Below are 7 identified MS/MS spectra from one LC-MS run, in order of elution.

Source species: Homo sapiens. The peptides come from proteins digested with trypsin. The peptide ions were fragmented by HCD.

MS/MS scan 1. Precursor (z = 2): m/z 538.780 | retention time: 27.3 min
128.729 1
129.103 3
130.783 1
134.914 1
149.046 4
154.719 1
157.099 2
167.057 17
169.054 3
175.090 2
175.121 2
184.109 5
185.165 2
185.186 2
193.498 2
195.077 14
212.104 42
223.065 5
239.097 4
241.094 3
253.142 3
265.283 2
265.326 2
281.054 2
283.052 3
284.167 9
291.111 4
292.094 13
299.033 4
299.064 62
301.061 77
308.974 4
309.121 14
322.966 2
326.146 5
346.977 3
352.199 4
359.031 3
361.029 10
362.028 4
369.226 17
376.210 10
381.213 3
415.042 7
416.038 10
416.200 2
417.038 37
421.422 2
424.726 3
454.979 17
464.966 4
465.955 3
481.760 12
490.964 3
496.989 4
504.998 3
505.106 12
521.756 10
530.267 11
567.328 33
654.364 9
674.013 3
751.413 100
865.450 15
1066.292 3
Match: NPNPSPTPPR - confident, 99%
Marked peaks:
| m/z | ion |
|---|---|
| 175.121 | y1 |
| 184.109 | a2 |
| 195.077 | b2-17 |
| 212.104 | b2 |
| 284.167 | y5(2+) |
| 309.121 | b3-17 |
| 326.146 | b3 |
| 352.199 | y3-17 |
| 369.226 | y3 |
| 376.210 | y7(2+) |
| 481.760 | y9(2+) |
| 530.267 | precursor-17(2+) |
| 567.328 | y5 |
| 654.364 | y6 |
| 751.413 | y7 |
| 865.450 | y8 |

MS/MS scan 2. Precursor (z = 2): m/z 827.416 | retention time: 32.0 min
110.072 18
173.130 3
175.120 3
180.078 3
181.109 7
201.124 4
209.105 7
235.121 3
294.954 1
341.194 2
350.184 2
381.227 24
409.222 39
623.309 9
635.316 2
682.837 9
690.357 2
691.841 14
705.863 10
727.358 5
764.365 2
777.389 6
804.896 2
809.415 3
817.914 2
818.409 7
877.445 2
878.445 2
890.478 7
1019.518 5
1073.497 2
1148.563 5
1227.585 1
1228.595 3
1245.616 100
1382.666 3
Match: SIAHPEEISSNSQVR - confident, 99%
Marked peaks:
| m/z | ion |
|---|---|
| 110.072 | H immonium |
| 173.130 | a2 |
| 175.120 | y1 |
| 181.109 | int. AH-28 |
| 201.124 | b2 |
| 209.105 | int. AH |
| 235.121 | int. HP |
| 381.227 | a4 |
| 409.222 | b4 |
| 623.309 | y11(2+) |
| 635.316 | b6 |
| 682.837 | y12-18(2+) |
| 690.357 | y6 |
| 691.841 | y12(2+) |
| 727.358 | y13(2+) |
| 764.365 | b7 |
| 777.389 | y7 |
| 818.409 | precursor-18(2+) |
| 877.445 | b8 |
| 878.445 | b8 M+1 |
| 890.478 | y8 |
| 1019.518 | y9 |
| 1148.563 | y10 |
| 1228.595 | y11-17 |
| 1245.616 | y11 |
| 1382.666 | y12 |

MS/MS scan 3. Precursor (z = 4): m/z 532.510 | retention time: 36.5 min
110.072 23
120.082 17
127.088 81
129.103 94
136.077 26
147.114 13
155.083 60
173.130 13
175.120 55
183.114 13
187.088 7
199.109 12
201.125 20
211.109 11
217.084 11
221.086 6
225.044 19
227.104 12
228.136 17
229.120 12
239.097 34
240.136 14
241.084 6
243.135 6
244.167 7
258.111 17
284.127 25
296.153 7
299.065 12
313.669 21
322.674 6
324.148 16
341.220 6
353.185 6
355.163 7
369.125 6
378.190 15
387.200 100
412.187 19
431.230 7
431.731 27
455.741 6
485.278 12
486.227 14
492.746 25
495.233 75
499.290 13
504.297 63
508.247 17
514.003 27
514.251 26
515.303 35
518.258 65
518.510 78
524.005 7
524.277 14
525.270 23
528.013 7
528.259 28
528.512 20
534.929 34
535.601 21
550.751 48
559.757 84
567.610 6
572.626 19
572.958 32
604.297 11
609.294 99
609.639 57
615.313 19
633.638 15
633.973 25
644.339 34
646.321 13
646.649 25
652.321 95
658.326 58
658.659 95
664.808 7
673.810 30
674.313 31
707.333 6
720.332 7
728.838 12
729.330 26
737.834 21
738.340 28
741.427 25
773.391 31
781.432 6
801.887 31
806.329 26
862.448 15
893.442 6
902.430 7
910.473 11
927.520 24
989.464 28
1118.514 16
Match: GPEQIKQEVESEEEKPDR - confident, 99%
Marked peaks:
| m/z | ion |
|---|---|
| 127.088 | a2 |
| 155.083 | b2 |
| 175.120 | y1 |
| 199.109 | int. PE-28 |
| 201.125 | int. EV-28 |
| 211.109 | int. EV-18 |
| 217.084 | int. ES |
| 227.104 | int. PE |
| 229.120 | int. EV |
| 258.111 | int. EQ |
| 284.127 | b3 |
| 313.669 | y5-18(2+) |
| 322.674 | y5(2+) |
| 355.163 | int. PEQ |
| 378.190 | y6-18(2+) |
| 387.200 | y3 |
| 412.187 | b4 |
| 455.741 | b8(2+) |
| 485.278 | int. KQEV |
| 486.227 | y8-18(2+) |
| 495.233 | y8(2+) |
| 499.290 | int. EQIK |
| 508.247 | b5-17 |
| 515.303 | y4 |
| 518.258 | y17(4+) |
| 518.510 | y17(4+) M+1 |
| 525.270 | b5 |
| 528.013 | precursor-18(4+) |
| 528.259 | precursor-17(4+) |
| 528.512 | precursor-17(4+) M+1 |
| 534.929 | y13(3+) |
| 550.751 | y9-18(2+) |
| 559.757 | y9(2+) |
| 572.626 | y14(3+) |
| 572.958 | y14(3+) M+1 |
| 604.297 | b11-18(2+) |
| 609.294 | y10(2+) |
| 615.313 | y15(3+) |
| 644.339 | y5 |
| 658.326 | y16(3+) |
| 658.659 | y16(3+) M+1 |
| 664.808 | y11-18(2+) |
| 673.810 | y11(2+) |
| 674.313 | y11(2+) M+1 |
| 728.838 | y12-18(2+) |
| 729.330 | y12-17(2+) |
| 737.834 | y12(2+) |
| 738.340 | y12(2+) M+1 |
| 773.391 | y6 |
| 781.432 | b7 |
| 801.887 | y13(2+) |
| 893.442 | b8-17 |
| 902.430 | y7 |
| 910.473 | b8 |
| 989.464 | y8 |
| 1118.514 | y9 |

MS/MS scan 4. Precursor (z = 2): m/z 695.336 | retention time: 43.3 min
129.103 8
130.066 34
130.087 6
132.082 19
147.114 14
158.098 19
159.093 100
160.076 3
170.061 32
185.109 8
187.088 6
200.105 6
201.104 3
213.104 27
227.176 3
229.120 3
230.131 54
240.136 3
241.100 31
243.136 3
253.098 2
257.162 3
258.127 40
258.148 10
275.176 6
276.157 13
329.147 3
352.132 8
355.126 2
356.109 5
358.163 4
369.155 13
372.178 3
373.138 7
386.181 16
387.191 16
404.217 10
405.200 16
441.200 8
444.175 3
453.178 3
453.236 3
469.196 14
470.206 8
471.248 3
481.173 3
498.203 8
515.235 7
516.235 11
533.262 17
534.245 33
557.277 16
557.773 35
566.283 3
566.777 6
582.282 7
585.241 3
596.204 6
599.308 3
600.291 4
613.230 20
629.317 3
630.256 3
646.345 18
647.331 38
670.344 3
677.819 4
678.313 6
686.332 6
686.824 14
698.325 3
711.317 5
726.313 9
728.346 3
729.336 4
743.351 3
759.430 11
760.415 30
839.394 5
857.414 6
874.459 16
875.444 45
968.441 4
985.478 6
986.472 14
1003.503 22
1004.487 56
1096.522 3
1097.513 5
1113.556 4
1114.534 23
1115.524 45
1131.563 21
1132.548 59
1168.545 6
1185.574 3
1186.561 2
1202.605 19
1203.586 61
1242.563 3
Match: WAQEDLLEEQ[Deamidated]K - fairly confident, 90%
Marked peaks:
| m/z | ion |
|---|---|
| 129.103 | y1-18 |
| 130.087 | y1-17 |
| 147.114 | y1 |
| 159.093 | W immonium |
| 200.105 | int. AQ |
| 227.176 | int. LL |
| 229.120 | int. DL |
| 230.131 | a2 |
| 243.136 | int. LE |
| 258.127 | b2 |
| 258.148 | y2-18 |
| 276.157 | y2 |
| 329.147 | int. AQE |
| 355.126 | int. QED-18 |
| 358.163 | int. EDL |
| 369.155 | b3-17 |
| 372.178 | int. LEE |
| 373.138 | int. QED |
| 386.181 | b3 |
| 387.191 | y3-18 |
| 405.200 | y3 |
| 444.175 | int. AQED |
| 471.248 | int. EDLL |
| 498.203 | b4-17 |
| 516.235 | y4-18 |
| 534.245 | y4 |
| 557.773 | y9-18(2+) |
| 566.777 | y9(2+) |
| 613.230 | b5-17 |
| 629.317 | y5-18 |
| 630.256 | b5 |
| 647.331 | y5 |
| 686.332 | precursor-18(2+) |
| 686.824 | precursor-17(2+) |
| 726.313 | b6-17 |
| 760.415 | y6 |
| 839.394 | b7-17 |
| 875.444 | y7 |
| 968.441 | b8-17 |
| 985.478 | b8 |
| 986.472 | y8-18 |
| 1004.487 | y8 |
| 1114.534 | y9-18 |
| 1115.524 | y9-17 |
| 1132.548 | y9 |
| 1185.574 | y10-18 |
| 1186.561 | y10-17 |
| 1203.586 | y10 |

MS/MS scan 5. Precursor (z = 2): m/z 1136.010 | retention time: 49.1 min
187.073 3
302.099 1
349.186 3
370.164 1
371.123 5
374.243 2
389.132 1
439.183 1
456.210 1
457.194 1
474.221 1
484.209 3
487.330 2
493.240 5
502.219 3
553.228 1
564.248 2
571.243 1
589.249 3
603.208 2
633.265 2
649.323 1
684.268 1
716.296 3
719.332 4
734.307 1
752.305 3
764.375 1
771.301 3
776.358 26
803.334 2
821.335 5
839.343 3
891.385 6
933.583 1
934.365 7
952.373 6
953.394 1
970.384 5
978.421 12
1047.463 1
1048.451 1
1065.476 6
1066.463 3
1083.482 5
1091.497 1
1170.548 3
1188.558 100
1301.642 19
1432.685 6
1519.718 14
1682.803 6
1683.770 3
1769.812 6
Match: DGESLSYSMLPLSDGPEGSSSR - confident, 99%
Marked peaks:
| m/z | ion |
|---|---|
| 187.073 | int. GE |
| 302.099 | b3 |
| 349.186 | y3 |
| 371.123 | b4-18 |
| 389.132 | b4 |
| 474.221 | a5 |
| 484.209 | b5-18 |
| 493.240 | y5 |
| 502.219 | b5 |
| 571.243 | b6-18 |
| 589.249 | b6 |
| 719.332 | y7 |
| 734.307 | b7-18 |
| 752.305 | b7 |
| 776.358 | y8 |
| 821.335 | b8-18 |
| 839.343 | b8 |
| 891.385 | y9 |
| 952.373 | b9-18 |
| 970.384 | b9 |
| 978.421 | y10 |
| 1065.476 | b10-18 |
| 1083.482 | b10 |
| 1091.497 | y11 |
| 1170.548 | y12-18 |
| 1188.558 | y12 |
| 1301.642 | y13 |
| 1432.685 | y14 |
| 1519.718 | y15 |
| 1682.803 | y16 |
| 1769.812 | y17 |

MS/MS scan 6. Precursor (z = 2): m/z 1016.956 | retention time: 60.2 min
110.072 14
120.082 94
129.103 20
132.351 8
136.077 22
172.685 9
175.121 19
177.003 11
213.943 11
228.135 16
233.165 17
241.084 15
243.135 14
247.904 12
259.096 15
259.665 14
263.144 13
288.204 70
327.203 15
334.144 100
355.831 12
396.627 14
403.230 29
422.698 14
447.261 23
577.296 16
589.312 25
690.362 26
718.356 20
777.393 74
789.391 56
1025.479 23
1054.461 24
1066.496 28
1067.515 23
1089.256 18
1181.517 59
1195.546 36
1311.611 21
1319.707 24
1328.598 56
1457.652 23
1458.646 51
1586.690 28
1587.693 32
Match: ADFIEEFDNYAEWDLR - confident, 99%
Marked peaks:
| m/z | ion |
|---|---|
| 120.082 | F immonium |
| 136.077 | Y immonium |
| 175.121 | y1 |
| 241.084 | int. EE-18 |
| 243.135 | int. IE |
| 259.096 | int. EE |
| 288.204 | y2 |
| 334.144 | b3 |
| 403.230 | y3 |
| 589.312 | y4 |
| 718.356 | y5 |
| 789.391 | y6 |
| 1066.496 | y8 |
| 1181.517 | y9 |
| 1328.598 | y10 |
| 1457.652 | y11 |
| 1586.690 | y12 |
| 1587.693 | y12 M+1 |

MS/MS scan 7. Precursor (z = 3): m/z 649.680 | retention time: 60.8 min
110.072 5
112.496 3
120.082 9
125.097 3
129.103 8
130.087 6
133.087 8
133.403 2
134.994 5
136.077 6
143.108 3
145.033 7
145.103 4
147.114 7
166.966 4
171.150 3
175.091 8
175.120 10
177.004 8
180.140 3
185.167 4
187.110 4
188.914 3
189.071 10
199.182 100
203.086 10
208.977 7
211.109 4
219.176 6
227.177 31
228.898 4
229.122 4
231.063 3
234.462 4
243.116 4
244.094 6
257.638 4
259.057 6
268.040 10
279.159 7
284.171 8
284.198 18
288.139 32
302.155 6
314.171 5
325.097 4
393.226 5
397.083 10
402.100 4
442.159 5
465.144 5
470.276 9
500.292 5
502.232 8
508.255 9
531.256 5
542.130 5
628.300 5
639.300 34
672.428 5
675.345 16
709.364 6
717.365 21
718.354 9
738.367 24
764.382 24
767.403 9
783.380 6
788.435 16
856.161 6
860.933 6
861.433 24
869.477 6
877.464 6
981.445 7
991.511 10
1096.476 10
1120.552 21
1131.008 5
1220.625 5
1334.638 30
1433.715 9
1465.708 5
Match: LLGMVVDVENLFM[Oxidation]SVHK - fairly confident, 90%
Marked peaks:
| m/z | ion |
|---|---|
| 110.072 | H immonium |
| 120.082 | F immonium |
| 129.103 | y1-18 |
| 130.087 | y1-17 |
| 147.114 | y1 |
| 199.182 | a2 |
| 227.177 | b2 |
| 284.171 | y2 |
| 284.198 | b3 |
| 288.139 | int. GMV |
| 302.155 | int. LGM |
| 314.171 | int. VVD |
| 470.276 | y4 |
| 717.365 | y12(2+) |
| 764.382 | y6 |
| 860.933 | y15(2+) |
| 877.464 | y7 |
| 991.511 | y8 |
| 1120.552 | y9 |
| 1334.638 | y11 |
| 1433.715 | y12 |